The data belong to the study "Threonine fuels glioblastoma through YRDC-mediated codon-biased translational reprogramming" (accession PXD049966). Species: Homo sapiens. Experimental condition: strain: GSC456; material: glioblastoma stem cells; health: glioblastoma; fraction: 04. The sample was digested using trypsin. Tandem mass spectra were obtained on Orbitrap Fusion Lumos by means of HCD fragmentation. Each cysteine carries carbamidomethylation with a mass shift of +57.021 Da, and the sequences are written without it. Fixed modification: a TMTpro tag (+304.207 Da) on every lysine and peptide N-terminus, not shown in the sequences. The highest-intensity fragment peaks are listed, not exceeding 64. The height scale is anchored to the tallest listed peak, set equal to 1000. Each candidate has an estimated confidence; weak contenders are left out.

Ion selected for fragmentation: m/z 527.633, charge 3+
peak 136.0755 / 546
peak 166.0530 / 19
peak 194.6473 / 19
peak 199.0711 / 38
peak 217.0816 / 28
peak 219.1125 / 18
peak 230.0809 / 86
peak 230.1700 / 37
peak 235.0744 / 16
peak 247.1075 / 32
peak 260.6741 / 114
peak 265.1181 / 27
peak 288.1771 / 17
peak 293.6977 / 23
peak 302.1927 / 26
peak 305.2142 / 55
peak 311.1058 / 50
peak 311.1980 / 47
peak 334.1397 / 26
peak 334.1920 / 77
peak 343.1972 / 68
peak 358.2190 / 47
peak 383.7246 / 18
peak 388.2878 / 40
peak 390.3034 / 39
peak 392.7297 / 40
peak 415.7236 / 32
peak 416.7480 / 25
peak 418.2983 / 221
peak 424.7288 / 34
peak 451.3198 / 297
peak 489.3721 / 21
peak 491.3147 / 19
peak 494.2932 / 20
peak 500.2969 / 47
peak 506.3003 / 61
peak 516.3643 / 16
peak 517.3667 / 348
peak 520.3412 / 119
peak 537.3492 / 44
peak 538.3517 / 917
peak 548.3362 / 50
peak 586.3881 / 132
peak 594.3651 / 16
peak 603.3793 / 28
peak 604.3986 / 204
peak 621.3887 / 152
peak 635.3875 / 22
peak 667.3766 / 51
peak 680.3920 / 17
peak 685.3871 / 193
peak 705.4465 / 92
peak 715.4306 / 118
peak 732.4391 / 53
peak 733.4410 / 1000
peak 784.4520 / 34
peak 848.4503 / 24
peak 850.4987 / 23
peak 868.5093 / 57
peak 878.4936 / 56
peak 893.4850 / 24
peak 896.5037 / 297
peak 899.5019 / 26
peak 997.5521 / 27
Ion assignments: y1 +K 451.3198 | y2 +S 538.3517 | y3 +M(ox) 685.3871 | y3++ 343.1972 | y4 +Y 848.4503 | y4++ 424.7288 | b1 +L 418.2983 | b2 +V 517.3667 | b3 +S 604.3986 | b4 +E 733.4410 | b5 +Y 896.5037 | y2-H2O 520.3412 | y2-H2O++ 260.6741 | y3-CH4SO 621.3887 | y3-H2O 667.3766 | y3-CH4SO++ 311.1980 | y3-H2O++ 334.1920 | y4-CH4SO 784.4520 | y4-CH4SO++ 392.7297 | y4-H2O++ 415.7236 | b3-H2O 586.3881 | b4-H2O 715.4306 | b5-H2O 878.4936 | a1 390.3034 | a2 489.3721 | a4 705.4465 | a5 868.5093 | precursor-CH4SO+++ 506.3003 | int(SE-H2O) 199.0711 | int(SE) 217.0816 | int(M(ox)S) 235.0744 | int(YM(ox)) 311.1058 | immonium Y 136.0755 | tag ion 305.2142
Top hit: LVSEYM(ox)SK, 0.99
Elemental formula: C58[13C]14H119N11[15N]4O21S; Share of listed intensity explained: 86%; Bonds covered: 7 of 7; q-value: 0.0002; Protein match: Alcohol dehydrogenase class-3 (ADH5, P11766); Species: Homo sapiens; Precursor neutral mass: 1579.877 Da; Residues whose order the peaks leave open: none